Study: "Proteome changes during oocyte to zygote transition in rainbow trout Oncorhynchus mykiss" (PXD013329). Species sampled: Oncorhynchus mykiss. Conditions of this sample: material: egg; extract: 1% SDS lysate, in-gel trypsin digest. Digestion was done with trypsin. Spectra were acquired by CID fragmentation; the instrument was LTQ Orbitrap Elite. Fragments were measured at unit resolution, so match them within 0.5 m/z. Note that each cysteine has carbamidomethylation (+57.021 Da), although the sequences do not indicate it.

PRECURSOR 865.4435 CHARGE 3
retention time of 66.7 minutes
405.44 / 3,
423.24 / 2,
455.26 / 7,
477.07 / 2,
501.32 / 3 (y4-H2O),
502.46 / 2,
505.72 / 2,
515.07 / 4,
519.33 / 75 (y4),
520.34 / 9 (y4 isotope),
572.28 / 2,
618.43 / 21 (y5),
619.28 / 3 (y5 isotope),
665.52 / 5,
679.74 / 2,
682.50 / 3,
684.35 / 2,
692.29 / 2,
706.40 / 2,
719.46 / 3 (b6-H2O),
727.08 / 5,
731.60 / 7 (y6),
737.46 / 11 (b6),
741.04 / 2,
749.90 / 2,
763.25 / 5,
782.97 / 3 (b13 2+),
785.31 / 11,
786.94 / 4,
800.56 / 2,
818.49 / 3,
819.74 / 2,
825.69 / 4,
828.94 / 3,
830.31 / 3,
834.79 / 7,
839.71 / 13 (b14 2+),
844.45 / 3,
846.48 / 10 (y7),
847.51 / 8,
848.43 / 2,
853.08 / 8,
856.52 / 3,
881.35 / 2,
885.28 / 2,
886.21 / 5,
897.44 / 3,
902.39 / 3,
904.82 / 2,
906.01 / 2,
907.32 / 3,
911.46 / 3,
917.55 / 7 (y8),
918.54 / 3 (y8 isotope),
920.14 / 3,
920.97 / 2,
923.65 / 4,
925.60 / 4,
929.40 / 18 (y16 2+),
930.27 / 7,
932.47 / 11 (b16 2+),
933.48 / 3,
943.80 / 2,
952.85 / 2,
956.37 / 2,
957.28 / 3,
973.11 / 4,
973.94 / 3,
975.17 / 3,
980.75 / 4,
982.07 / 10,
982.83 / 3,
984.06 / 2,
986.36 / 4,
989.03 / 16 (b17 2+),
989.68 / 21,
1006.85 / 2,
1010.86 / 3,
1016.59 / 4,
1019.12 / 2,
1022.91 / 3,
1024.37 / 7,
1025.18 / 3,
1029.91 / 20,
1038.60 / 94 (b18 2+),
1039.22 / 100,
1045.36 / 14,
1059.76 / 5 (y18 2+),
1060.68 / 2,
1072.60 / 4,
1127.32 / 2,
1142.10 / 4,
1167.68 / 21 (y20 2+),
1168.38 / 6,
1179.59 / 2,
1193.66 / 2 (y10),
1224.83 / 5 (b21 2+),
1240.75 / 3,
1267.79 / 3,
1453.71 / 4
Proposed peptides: {"IM[+15.9949]SEFIPGHIPYYLADLVPM[+15.9949]QK": "high"}
Modifications: oxidation on M2 and oxidation on M20 | Calculated mass: 2593.2961 Da | Matched intensity: 45% | Backbone bonds with an ion: 11 of 21 | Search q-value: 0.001 | Species: Oncorhynchus mykiss | Neutral mass: 2593.309 Da | Residues whose order the peaks leave open: I1-M2, S3-E4, F5-I6, P7-Y12, P19-Q21